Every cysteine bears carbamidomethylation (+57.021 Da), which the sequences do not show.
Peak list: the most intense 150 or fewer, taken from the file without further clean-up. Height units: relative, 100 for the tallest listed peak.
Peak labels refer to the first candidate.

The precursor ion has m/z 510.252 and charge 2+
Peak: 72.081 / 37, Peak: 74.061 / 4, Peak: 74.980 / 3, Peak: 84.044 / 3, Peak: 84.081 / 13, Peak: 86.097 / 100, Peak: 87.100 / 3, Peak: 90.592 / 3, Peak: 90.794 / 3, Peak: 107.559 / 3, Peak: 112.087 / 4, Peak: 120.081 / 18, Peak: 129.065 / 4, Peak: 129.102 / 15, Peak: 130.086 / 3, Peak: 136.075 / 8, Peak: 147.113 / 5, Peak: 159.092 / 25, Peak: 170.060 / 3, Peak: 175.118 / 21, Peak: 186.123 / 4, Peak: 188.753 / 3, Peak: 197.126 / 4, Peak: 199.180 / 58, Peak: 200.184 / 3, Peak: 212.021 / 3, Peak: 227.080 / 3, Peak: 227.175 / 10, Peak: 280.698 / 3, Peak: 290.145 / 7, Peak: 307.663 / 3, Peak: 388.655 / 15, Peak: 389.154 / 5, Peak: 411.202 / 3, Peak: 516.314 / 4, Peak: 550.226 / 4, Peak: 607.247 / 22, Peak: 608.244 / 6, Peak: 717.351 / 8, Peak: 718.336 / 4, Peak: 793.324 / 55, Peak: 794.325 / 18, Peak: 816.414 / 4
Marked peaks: 175.118: y1 | 290.145: y2 | 550.226: y4 | 607.247: y5 | 793.324: y6 | 227.175: b2 | 388.655: y6-17^2 | 199.180: a2 | 84.044: immonium E-18 | 86.097: immonium L/I | 112.087: immonium R-17 | 159.092: immonium W | 87.100: immonium L/I+i | 200.184: a2+i | 389.154: y6-17^2+i | 794.325: y6+i
Peptide call: LIWGMEDR
Confidence: 0.99
Calculated monoisotopic mass: 1018.4906 Da | Intensity explained: 67% | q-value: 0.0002 | From protein: Hydrolase (BATR1942_01860, A0ABN3Z783) | Location: 231-238 | Order not shown by the fragments: M5-E6

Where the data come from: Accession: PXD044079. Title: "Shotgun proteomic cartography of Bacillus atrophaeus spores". Sampled organism(s): Bacillus atrophaeus ATCC 9372. Sample conditions: strain: ATCC 9372; material: spores; extract: SDS-PAGE single band, trypsin digest. Protein digestion was performed with trypsin. Measured on Q Exactive HF.